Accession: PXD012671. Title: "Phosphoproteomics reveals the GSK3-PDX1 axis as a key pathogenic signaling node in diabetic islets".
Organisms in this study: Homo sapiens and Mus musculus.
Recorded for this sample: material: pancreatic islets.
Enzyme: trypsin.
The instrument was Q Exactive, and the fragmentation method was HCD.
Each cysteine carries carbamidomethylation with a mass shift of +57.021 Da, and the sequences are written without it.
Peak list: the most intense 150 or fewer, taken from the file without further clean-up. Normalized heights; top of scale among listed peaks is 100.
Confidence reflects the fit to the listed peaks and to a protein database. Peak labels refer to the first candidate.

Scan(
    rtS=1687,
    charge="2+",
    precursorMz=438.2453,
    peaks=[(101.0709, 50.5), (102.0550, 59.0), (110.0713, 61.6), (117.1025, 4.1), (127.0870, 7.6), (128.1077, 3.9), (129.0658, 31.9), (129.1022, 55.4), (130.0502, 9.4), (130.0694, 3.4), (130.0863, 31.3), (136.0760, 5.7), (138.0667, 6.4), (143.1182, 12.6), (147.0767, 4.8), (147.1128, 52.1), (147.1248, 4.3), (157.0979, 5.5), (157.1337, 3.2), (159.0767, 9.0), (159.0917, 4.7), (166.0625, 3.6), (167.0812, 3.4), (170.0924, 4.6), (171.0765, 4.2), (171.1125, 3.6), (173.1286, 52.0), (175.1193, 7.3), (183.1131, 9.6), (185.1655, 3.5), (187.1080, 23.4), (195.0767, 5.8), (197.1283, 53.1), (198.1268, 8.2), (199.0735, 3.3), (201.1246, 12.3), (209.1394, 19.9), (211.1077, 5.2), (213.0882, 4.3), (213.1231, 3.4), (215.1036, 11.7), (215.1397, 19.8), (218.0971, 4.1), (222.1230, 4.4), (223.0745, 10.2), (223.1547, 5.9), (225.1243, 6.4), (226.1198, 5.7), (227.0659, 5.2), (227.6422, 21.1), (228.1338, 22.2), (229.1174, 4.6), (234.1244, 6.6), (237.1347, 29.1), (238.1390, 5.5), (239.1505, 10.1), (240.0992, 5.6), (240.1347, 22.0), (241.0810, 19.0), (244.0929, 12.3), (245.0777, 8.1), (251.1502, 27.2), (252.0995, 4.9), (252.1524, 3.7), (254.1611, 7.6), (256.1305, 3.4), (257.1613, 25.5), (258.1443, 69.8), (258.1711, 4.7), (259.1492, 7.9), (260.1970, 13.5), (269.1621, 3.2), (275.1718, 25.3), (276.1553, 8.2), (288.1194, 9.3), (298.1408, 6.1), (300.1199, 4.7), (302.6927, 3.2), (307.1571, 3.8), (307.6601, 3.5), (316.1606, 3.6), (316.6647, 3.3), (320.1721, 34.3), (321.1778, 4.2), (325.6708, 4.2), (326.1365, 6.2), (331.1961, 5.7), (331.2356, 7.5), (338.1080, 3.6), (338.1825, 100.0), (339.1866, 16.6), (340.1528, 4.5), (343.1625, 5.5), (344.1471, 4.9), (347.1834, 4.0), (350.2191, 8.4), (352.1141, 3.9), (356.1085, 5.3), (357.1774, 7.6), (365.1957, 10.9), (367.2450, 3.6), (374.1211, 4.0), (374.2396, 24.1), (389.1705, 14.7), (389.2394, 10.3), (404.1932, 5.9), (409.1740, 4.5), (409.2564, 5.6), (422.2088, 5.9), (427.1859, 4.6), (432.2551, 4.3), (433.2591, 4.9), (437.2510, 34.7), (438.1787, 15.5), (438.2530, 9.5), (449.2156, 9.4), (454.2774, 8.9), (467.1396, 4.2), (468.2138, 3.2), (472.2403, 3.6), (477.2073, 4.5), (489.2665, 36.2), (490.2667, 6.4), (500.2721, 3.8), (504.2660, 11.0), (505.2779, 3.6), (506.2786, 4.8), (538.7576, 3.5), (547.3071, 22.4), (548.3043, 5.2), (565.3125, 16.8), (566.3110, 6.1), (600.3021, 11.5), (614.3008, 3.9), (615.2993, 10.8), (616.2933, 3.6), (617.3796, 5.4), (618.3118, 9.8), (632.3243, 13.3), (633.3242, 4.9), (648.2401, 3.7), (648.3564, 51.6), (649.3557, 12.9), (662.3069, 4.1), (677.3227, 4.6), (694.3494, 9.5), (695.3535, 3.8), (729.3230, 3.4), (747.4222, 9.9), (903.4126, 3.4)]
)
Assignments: 101.0709 (a2), 102.0550 (imm. E), 129.0658 (b2), 129.1022 (y1-H2O), 130.0694 (b2 iso1), 130.0863 (y1-NH3), 147.1128 (y1), 228.1338 (b3), 260.1970 (y2), 331.2356 (y3), 547.3071 (y5), 616.2933 (b7), 648.3564 (y6), 649.3557 (y6 iso1), 747.4222 (y7)
Likeliest peptide: GAVTSEALK, probability 0.99
Calculated monoisotopic mass: 874.4760 Da | Precursor error: +0.1 ppm | Share of listed intensity explained: 23% | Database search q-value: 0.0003 | Protein's organism: Homo sapiens | Precursor neutral mass: 874.476 Da